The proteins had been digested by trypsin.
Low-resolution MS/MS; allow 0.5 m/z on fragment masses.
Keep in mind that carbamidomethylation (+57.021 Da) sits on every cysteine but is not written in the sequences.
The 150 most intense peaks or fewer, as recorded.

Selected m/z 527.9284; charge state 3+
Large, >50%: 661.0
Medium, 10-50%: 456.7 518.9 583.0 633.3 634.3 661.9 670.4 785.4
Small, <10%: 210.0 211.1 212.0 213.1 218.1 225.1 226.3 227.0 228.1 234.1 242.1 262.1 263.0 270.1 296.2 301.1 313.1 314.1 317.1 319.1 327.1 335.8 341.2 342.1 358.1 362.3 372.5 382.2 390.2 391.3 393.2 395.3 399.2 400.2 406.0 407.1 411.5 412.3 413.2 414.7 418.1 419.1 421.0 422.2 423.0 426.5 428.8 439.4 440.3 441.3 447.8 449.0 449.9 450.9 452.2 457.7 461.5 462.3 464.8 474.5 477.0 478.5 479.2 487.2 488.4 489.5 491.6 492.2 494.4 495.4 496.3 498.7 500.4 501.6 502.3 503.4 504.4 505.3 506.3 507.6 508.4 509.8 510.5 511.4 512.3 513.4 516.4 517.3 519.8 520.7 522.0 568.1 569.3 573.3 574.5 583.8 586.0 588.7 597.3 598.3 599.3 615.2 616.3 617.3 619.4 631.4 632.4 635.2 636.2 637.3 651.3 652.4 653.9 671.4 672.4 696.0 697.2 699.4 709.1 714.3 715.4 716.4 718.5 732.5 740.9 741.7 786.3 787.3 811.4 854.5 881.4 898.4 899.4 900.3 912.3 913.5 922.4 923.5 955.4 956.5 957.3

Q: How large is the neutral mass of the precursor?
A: In daltons, 1580.763, from (m/z − 1.00728) × 3.

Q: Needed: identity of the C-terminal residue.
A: The residue is lysine (K).

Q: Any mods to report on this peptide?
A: None to report.

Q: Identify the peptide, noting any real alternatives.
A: {"TCGVIEHDPAGGIQK": "almost certain"}

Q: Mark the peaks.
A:
b2: 262.1
b3: 319.1
y7^2: 335.8
b7^2: 399.2
b4: 418.1
b4 isotope: 419.1
b8^2: 456.7
y5: 502.3
y5 isotope: 503.4
y11^2: 583.0
y13^2: 661.0
y7: 670.4
y7 isotope: 671.4
y14^2: 740.9
y8: 785.4
y8 isotope: 786.3

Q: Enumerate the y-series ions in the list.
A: y5, y7, y8, y11, y13 and y14.